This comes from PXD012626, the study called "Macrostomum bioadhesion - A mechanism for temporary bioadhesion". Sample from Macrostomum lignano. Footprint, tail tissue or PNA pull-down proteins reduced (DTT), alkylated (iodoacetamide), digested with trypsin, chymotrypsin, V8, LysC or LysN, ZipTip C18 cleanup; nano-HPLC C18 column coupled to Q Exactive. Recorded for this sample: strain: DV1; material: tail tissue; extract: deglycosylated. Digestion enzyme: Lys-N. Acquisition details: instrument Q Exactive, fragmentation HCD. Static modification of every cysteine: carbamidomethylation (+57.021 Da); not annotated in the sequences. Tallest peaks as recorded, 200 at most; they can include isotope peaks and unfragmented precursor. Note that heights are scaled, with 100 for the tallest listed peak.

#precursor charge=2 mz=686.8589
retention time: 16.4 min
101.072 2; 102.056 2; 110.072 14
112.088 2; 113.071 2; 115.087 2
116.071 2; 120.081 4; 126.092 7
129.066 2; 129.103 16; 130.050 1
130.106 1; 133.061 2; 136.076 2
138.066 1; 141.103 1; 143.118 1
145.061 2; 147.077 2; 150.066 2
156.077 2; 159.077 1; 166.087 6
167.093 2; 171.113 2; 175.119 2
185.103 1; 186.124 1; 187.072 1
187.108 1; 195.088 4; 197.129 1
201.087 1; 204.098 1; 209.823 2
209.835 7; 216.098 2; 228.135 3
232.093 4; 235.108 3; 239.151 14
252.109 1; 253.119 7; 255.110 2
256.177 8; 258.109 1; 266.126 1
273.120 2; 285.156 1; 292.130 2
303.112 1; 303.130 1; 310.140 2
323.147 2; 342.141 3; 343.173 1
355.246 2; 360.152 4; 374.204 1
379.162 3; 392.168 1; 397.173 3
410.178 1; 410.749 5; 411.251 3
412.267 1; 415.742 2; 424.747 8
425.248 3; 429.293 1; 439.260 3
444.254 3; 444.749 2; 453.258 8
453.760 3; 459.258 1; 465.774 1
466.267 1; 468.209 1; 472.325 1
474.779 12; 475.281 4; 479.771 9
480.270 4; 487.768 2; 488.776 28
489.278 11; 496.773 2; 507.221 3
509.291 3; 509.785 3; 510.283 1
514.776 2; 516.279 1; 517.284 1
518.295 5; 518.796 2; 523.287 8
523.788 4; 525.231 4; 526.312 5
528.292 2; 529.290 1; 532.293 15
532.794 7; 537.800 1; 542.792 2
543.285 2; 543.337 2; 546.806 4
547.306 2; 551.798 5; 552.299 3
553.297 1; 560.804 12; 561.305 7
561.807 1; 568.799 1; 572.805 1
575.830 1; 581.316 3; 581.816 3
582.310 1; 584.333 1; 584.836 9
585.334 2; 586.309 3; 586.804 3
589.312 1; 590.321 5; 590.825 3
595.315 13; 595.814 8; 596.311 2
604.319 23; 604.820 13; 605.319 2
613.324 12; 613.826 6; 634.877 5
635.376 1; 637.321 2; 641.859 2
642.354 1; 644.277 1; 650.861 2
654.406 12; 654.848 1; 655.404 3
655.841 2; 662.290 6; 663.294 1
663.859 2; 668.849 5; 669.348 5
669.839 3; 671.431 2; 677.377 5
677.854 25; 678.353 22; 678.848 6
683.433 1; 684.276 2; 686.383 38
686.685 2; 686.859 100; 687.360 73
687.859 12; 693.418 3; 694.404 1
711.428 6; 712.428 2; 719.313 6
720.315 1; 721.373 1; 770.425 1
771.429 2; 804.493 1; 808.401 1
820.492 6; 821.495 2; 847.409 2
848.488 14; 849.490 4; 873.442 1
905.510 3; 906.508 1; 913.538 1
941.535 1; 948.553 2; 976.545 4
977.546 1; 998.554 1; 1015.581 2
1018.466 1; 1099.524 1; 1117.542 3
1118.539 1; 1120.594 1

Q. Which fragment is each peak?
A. 166.087 = y1 +F, 253.119 = y2 +S, 310.140 = y3 +G, 397.173 = y4 +S, 468.209 = y5 +A, 525.231 = y6 +G, 662.290 = y7 +H, 719.313 = y8 +G, 847.409 = y9 +K, 1018.466 = y11 +GN, 1117.542 = y12 +V, 637.321 = y13^2 +R, 256.177 = b2 +VR, 355.246 = b3 +V, 412.267 = b4 +G, 526.312 = b5 +N, 654.406 = b6 +K, 711.428 = b7 +G, 848.488 = b8 +H, 424.747 = b8^2, 905.510 = b9 +G, 453.258 = b9^2, 976.545 = b10 +A, 488.776 = b10^2, 532.293 = b11^2 +S, 1120.594 = b12 +G, 560.804 = b12^2, 604.319 = b13^2 +S, 235.108 = y2-H2O, 292.130 = y3-H2O, 379.162 = y4-H2O, 507.221 = y6-H2O, 644.277 = y7-H2O, 1099.524 = y12-H2O, 239.151 = b2-NH3, 693.418 = b7-H2O, 694.404 = b7-NH3, 415.742 = b8-H2O^2, 444.254 = b9-H2O^2, 444.749 = b9-NH3^2, 479.771 = b10-H2O^2, 523.287 = b11-H2O^2, 551.798 = b12-H2O^2, 595.315 = b13-H2O^2, 683.433 = a7, 820.492 = a8, 948.553 = a10, 677.854 = precursor-H2O^2, 686.859 = precursor^2, 101.072 = internal GA-CO, 129.066 = internal GA, 145.061 = internal SG, 159.077 = internal AS, 167.093 = internal GH-CO, 186.124 = internal KG, 195.088 = internal GH, 216.098 = internal GAS, 232.093 = internal SGS, 252.109 = internal GHG, 266.126 = internal HGA, 273.120 = internal GASG, 303.130 = internal ASGS, 323.147 = internal GHGA, 110.072 = Imm-H, 112.088 = Imm-R-NH3, 120.081 = Imm-F, 425.248 = b8^2 isotope, 453.760 = b9^2 isotope, 480.270 = b10-H2O^2 isotope, 489.278 = b10^2 isotope, 523.788 = b11-H2O^2 isotope, 532.794 = b11^2 isotope, 552.299 = b12-H2O^2 isotope, 561.305 = b12^2 isotope, 561.807 = b12^2 2nd isotope, 595.814 = b13-H2O^2 isotope, 596.311 = b13-H2O^2 2nd isotope, 604.820 = b13^2 isotope, 605.319 = b13^2 2nd isotope, 655.404 = b6 isotope, 663.294 = y7 isotope, 678.353 = precursor-H2O^2 isotope, 687.360 = precursor^2 isotope, 687.859 = precursor^2 2nd isotope, 712.428 = b7 isotope, 720.315 = y8 isotope, 821.495 = a8 isotope, 849.490 = b8 isotope, 906.508 = b9 isotope, 977.546 = b10 isotope, 1118.539 = y12 isotope

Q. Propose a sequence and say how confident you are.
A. VRVGNKGHGASGSF, probability 99%

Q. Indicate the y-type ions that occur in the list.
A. y1, y2, y3, y4, y5, y6, y7, y8, y9, y11, y12 and y13.

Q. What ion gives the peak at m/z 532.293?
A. m/z 532.293 is labelled b11^2, which refers to the first 11 residues (VRVGNKGHGAS), charge 2+.

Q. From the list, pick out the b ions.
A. b2, b3, b4, b5, b6, b7, b8, b9, b10, b11, b12 and b13.